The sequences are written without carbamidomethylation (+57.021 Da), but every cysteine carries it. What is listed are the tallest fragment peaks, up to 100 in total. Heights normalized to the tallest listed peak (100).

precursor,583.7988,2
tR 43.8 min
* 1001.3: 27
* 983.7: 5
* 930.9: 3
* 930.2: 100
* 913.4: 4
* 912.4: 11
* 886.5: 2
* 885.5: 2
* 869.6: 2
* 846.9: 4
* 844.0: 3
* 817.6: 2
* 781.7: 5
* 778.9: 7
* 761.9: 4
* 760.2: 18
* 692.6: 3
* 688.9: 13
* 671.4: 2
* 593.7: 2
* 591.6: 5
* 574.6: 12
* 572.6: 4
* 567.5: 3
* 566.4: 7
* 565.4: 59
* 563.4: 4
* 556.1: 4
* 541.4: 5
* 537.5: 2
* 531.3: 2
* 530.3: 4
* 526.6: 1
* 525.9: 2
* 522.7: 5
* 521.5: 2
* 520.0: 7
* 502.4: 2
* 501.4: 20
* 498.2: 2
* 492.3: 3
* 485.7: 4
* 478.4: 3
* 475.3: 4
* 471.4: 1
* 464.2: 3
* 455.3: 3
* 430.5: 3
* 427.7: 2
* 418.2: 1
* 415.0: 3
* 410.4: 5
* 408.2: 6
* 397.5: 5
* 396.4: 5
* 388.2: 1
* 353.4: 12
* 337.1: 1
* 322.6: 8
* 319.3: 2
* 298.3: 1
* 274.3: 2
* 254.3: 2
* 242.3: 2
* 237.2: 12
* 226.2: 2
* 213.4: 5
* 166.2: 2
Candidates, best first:
#1 MANASTIAGIAF - 99%
Modified residues: none
Molecular formula: C51H83N13O16S
Monoisotopic mass: 1165.5801 Da
Matched intensity: 41%
Bonds covered: 4 of 11
From protein: Aldehyde-alcohol dehydrogenase (adhE, A0A136WFY6)
Location: 720-731
Organism: Anaerotignum neopropionicum
Precursor neutral mass: 1165.583 Da
Cleavage: one end was not made by the enzyme
Order not shown by the fragments: M1-I7, G9-I10
Interpreted peaks: 237.2 is y2; 574.6 is prec-H2O²⁺; 688.9 is b7; 760.2 is b8; 912.4 is b10-H2O; 930.2 is b10; 1001.3 is b11

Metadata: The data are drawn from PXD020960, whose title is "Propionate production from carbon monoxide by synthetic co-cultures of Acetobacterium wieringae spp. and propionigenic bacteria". Organisms in this study: Acetobacterium wieringae and Anaerotignum neopropionicum DSM 3847. The peptides result from digestion with trypsin. Instrument: LTQ Orbitrap, CID. MS2 resolution: low (0.5 m/z tolerance).